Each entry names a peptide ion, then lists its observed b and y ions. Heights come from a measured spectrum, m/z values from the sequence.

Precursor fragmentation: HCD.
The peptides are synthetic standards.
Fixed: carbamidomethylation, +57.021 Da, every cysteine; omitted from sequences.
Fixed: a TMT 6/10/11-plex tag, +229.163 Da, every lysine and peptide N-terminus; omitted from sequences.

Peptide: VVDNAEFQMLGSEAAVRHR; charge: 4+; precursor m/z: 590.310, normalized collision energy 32
175.119 16 y1
312.178 5 y2
329.239 10 b1
355.214 7 y6++
419.736 2 y7++
428.307 12 b2
463.252 7 y8++
491.762 81 y9++
501.261 2 y13+++
543.334 22 b3
548.305 80 y10++
613.825 100 y11++
657.377 45 b4
677.854 58 y12++
709.422 2 y6
728.414 36 b5
751.388 53 y13++
815.910 14 y14++
851.428 1 y15++
857.457 54 b6
1004.525 6 b7
1132.584 2 b8

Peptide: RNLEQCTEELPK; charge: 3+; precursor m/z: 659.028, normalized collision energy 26
237.168 19 y2++
250.661 2 b2++
293.710 3 y3++
307.203 1 b3++
371.724 11 b4++
376.276 6 y1
435.753 4 b5++
473.328 100 y2
515.769 9 b6++
566.293 10 b7++
586.413 15 y3
617.321 3 y8++
630.814 32 b8++
681.842 3 y9++
695.335 71 b9++
715.455 13 y4
738.384 3 y10++
742.441 2 b4
751.877 90 b10++
800.404 1 b11++
844.498 5 y5
870.500 2 b5
945.545 4 y6
1233.635 2 y8
1389.663 3 b9
1502.747 3 b10

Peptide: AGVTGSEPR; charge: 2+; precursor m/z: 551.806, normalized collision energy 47
175.119 54 y1
272.172 100 y2
301.207 12 b1
358.229 22 b2
457.297 18 b3
545.268 6 y5
558.345 10 b4
615.366 12 b5
702.398 15 b6
802.405 6 y8
831.441 4 b7

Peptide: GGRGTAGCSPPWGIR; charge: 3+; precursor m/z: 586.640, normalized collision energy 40
175.119 100 y1
250.661 6 b3++
279.172 1 b4++
287.192 2 b1
288.203 3 y2
314.682 7 y5++
329.695 2 b5++
344.213 3 b2
345.224 8 y3
363.208 14 y6++
393.725 4 b7++
473.740 14 b8++
517.256 43 b9++
531.304 10 y4
550.769 7 y10++
565.782 11 b10++
614.309 11 b11++
628.357 35 y5
658.383 2 b5
707.348 5 b12++
707.854 3 y13++
725.409 46 y6
729.421 3 b6
735.859 15 b13++
736.365 11 y14++
812.441 15 y7
972.472 8 y8
1029.493 15 y9
1033.505 5 b9
1100.531 7 y10
1201.578 3 y11
1258.600 7 y12

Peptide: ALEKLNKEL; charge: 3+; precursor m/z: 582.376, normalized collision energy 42
132.102 2 y1
301.207 100 b1
414.291 45 b2
450.800 32 b4++
507.342 14 b5++
543.334 60 b3
564.363 27 b6++
601.897 27 y6++
618.402 28 y3
666.419 26 y7++
722.961 27 y8++
732.445 50 y4
845.529 30 y5
900.592 7 b4
1013.676 4 b5
1127.719 4 b6
1202.787 3 y6

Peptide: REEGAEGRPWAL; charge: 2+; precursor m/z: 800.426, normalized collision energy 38
132.102 7 y1
203.139 10 y2
386.271 57 b1
389.218 10 y3
451.232 19 b6++
479.743 7 b7++
486.271 52 y4
515.314 24 b2
557.794 100 b8++
606.320 6 b9++
642.372 5 y5
644.357 40 b3
699.394 99 y6
701.378 8 b4
734.878 27 b11++
772.415 10 b5
828.436 4 y7
899.473 5 y8
901.458 46 b6
956.495 39 y9
958.479 24 b7
1085.537 18 y10
1114.580 4 b8
1214.580 30 y11

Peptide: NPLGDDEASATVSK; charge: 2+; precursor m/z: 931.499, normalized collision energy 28
344.213 100 b1
376.276 14 y1
441.266 6 b2
463.308 33 y2
554.350 22 b3
562.376 10 y3
611.371 8 b4
663.424 16 y4
726.398 41 b5
734.461 9 y5
759.896 50 y13++
821.493 15 y6
841.425 33 b6
892.530 20 y7
970.468 18 b7
1021.573 29 y8
1041.505 10 b8
1128.537 5 b9
1136.600 32 y9
1199.574 5 b10
1251.627 5 y10
1300.622 7 b11
1308.648 17 y11
1421.732 2 y12
1518.785 43 y13

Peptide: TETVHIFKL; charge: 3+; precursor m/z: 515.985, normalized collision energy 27
375.260 2 y4++
399.221 100 b5++
443.789 18 y5++
455.763 32 b6++
460.260 2 b2
489.360 17 y2
529.298 9 b7++
543.847 2 y7++
561.308 6 b3
636.428 46 y3
660.377 26 b4
749.512 17 y4
797.435 5 b5
886.571 1 y5

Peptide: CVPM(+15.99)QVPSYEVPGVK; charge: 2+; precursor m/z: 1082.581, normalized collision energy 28
376.276 25 y1
390.201 26 b1
475.344 2 y2
489.269 72 b2
532.366 2 y3
629.418 100 y4
728.487 13 y5
733.357 3 b4
838.450 6 y13++
857.529 5 y6
861.416 11 b5
887.984 2 y14++
960.484 34 b6
1020.593 2 y7
1107.625 1 y8
1204.677 36 y9
1303.746 3 y10
1307.633 1 b9
1436.675 3 b10
1535.744 6 b11
1675.893 4 y13

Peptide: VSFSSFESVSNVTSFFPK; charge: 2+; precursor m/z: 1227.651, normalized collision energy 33
329.239 17 b1
376.276 8 y1
416.271 11 b2
473.328 100 y2
563.339 10 b3
620.397 27 y3
650.371 8 b4
737.403 9 b5
767.465 7 y4
854.497 13 y5
884.472 9 b6
955.545 13 y6
1013.514 16 b7
1054.613 5 y7
1100.546 16 b8
1168.656 3 y8
1199.615 14 b9
1255.688 13 y9
1286.647 6 b10
1400.690 7 b11
1441.789 3 y11
1570.831 3 y12
1600.806 3 b13
1981.974 3 b16